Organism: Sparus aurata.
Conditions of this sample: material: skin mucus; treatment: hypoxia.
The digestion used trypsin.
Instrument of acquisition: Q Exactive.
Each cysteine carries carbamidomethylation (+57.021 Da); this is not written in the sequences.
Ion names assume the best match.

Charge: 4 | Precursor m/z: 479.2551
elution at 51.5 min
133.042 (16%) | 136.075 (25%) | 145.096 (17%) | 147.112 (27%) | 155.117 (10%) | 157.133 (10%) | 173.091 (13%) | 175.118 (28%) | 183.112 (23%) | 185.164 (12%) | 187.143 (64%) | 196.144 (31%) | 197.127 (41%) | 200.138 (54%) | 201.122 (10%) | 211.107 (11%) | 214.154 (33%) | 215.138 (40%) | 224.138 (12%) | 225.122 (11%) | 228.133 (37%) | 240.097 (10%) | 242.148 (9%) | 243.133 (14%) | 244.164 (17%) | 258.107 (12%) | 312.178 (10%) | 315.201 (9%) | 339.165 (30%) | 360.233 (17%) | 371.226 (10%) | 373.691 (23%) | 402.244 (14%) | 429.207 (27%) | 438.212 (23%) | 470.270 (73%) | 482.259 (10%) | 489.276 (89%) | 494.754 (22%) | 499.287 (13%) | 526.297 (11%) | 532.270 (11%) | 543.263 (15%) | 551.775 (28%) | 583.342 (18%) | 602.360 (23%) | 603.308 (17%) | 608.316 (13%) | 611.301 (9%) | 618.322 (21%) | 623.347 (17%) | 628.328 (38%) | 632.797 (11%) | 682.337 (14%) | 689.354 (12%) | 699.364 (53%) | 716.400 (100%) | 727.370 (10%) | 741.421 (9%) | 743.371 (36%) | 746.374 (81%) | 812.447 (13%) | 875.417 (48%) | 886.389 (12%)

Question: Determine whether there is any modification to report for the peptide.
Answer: Modifications to report: none.

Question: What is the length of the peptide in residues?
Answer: Residues: 17.

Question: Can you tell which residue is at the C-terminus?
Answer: Residue: lysine (K).

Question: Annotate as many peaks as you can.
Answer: 147.112: y1 +K | 360.233: y3 +GR | 489.276: y4 +E | 618.322: y5 +E | 689.354: y6 +A | 746.374: y7 +G | 373.691: y7++ | 875.417: y8 +E | 438.212: y8++ | 494.754: y9++ +L | 551.775: y10++ +N | 608.316: y11++ +L | 371.226: b3 +KLE | 499.287: b4 +Q | 628.328: b5 +E | 699.364: b6 +A | 812.447: b7 +L | 429.207: y8-H2O++ | 543.263: y10-NH3++ | 482.259: b4-NH3 | 611.301: b5-NH3 | 682.337: b6-NH3 | 240.097: internal EGA-H2O | 258.107: internal EGA

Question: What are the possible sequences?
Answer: KLEQEALNLEGAEEGRK, probability 99%